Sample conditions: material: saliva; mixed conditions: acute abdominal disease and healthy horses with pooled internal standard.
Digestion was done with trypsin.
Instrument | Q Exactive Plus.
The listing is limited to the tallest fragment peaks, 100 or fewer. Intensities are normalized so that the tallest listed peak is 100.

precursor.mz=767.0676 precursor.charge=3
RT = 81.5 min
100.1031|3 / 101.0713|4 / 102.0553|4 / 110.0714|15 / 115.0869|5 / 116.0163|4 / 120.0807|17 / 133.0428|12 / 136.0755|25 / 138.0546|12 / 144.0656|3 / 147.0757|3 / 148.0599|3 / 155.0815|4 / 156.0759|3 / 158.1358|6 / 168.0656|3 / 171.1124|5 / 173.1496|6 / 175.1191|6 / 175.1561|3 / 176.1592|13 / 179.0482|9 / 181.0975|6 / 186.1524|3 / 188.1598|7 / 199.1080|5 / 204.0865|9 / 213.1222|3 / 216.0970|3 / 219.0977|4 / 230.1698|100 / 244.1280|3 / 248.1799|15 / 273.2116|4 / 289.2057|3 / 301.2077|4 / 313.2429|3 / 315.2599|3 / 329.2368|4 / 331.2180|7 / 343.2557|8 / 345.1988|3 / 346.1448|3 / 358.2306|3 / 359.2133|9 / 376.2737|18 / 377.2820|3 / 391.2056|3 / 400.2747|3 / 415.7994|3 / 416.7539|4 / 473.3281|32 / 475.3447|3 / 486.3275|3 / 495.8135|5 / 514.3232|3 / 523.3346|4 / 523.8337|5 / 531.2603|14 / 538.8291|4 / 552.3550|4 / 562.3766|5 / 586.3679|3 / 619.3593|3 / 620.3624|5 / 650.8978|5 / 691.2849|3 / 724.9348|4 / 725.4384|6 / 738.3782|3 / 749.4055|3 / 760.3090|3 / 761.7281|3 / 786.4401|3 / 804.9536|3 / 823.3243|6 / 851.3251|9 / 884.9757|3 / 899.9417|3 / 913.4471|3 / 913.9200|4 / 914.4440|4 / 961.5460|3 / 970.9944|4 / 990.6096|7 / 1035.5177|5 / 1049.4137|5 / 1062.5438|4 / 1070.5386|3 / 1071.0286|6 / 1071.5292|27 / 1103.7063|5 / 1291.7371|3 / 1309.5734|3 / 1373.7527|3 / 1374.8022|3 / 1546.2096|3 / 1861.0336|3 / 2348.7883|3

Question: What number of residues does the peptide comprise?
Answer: Peptide length = 13 residues.

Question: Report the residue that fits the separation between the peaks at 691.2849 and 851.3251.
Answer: It works out to 160.0402, which fits cysteine (C) with carbamidomethylation (residue mass 160.0306).

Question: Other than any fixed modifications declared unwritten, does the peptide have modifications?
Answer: Yes, the peptide has a TMT 6/10/11-plex tag on the N-terminus, carbamidomethylation on C4, carbamidomethylation on C5, carbamidomethylation on C10, a TMT 6/10/11-plex tag on K11 and a TMT 6/10/11-plex tag on K13.

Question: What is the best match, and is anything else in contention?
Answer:
#1 (+229.16)-EGDC(+57.02)C(+57.02)PTFLC(+57.02)K(+229.16)PK(+229.16): 99%

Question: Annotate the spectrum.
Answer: tag ion at 230.1698 | y2 at 473.3281 | y1 at 376.2737 | imm(F) at 120.0807 | b3 at 531.2603 | imm(C(cam)) at 133.0428 | b5 at 851.3251 | b1 at 359.2133 | a1 at 331.2180 | y4 at 990.6096 | y8++ isotope at 725.4384 | a5 at 823.3243 | b7 at 1049.4137 | y5 at 1103.7063 | y4++ at 495.8135 | b11++ at 913.9200 | imm(E) at 102.0553 | y8++ at 724.9348 | y5++ at 552.3550 | y12++ at 970.9944 | y3++ at 415.7994 | b9 at 1309.5734 | b4 at 691.2849 | y10++ at 884.9757 | y9++ at 804.9536

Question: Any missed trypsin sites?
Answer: No.